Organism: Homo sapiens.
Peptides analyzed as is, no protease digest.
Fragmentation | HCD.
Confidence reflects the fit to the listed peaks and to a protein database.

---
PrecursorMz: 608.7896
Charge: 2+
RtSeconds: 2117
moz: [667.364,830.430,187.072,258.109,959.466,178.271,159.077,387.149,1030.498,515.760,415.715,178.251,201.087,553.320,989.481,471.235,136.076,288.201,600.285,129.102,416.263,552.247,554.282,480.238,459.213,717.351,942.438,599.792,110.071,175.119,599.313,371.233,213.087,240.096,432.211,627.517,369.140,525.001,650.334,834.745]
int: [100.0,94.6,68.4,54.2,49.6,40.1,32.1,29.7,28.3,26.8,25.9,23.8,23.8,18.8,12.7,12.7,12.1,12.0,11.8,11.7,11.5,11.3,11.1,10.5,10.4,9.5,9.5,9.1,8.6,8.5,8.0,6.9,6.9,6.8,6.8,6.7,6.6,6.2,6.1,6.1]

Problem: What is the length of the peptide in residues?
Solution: 11 residues long.

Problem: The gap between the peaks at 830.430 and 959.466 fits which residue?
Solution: The separation is 129.036, consistent with glutamate (E) at residue mass 129.043.

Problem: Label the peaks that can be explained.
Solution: 110.071 is imm H; 136.076 is imm Y; 159.077 is a2; 187.072 is b2; 201.087 is internal AE; 240.096 is b3-H2O; 258.109 is b3; 288.201 is y2; 369.140 is b4-H2O; 387.149 is b4; 415.715 is y7++; 416.263 is y3; 471.235 is y8-H2O++; 480.238 is y8++; 515.760 is y9++; 553.320 is y4; 599.792 is precursor-H2O++; 600.285 is precursor-NH3++; 650.334 is y6-NH3; 667.364 is y6; 830.430 is y7; 942.438 is y8-NH3; 959.466 is y8; 1030.498 is y9

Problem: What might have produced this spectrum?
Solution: DAAEYGGHQRL (confidence 0.99)